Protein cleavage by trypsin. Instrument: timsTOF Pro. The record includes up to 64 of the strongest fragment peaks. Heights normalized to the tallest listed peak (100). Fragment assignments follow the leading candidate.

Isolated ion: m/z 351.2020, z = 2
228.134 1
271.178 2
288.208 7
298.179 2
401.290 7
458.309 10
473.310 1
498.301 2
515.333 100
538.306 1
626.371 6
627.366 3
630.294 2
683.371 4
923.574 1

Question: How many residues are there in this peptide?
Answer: 7 amino acid residues.

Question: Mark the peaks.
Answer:
y2+ +LR: 288.208
y3+ +I: 401.290
y4+ +G: 458.309
y5+ +G: 515.333
y2-NH3+: 271.178
y5-NH3+: 498.301
y6-H2O+: 626.371
internal GGI: 228.134

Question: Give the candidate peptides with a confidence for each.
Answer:
#1 GEGGILR | confident